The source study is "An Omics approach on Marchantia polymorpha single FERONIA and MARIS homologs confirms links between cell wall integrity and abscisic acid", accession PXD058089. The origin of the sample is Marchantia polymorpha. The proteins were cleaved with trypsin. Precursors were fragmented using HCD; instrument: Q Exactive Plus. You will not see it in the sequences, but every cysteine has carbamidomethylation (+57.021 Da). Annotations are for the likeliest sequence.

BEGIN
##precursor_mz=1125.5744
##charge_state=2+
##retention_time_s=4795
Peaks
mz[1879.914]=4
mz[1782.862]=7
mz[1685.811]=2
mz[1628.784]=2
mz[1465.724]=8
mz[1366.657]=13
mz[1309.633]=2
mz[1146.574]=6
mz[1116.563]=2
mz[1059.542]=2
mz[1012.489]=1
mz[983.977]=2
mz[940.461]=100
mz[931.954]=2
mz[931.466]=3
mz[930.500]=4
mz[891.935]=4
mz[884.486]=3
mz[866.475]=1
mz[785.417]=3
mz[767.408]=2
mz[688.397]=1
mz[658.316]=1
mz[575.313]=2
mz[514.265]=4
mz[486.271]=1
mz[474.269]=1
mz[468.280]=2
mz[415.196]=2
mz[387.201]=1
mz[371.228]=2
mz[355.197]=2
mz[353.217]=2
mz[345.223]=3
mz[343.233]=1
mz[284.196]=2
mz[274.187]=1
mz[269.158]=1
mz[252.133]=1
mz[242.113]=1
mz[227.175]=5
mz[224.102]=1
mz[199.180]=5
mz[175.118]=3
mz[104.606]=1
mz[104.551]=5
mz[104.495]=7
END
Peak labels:
ion	m/z
y1	175.118
a2	199.180
internal GSP-H2O	224.102
b2	227.175
internal GSP	242.113
internal PPG	252.133
y2	274.187
b3	284.196
a4	343.233
y3	345.223
b4-H2O	353.217
internal IGSP	355.197
b4	371.228
internal PPGY	415.196
b5	468.280
y4	474.269
internal PPGYV	514.265
y5	575.313
y6	688.397
b8-H2O	767.408
b8	785.417
b9-H2O	866.475
b9	884.486
y17++	891.935
y9	930.500
y18-NH3++	931.954
y18++	940.461
y19++	983.977
y20++	1012.489
y10	1059.542
precursor-H2O++	1116.563
y11	1146.574
y12	1309.633
y13	1366.657
y14	1465.724
y15	1628.784
y16	1685.811
y17	1782.862
y18	1879.914
Call: LIGSPPGYVGYSEGGQLTEAVR, 99%
Mods: none; Elemental formula: C100H156N26O33; Theoretical neutral mass: 2249.1328 Da; Explained intensity: 91%; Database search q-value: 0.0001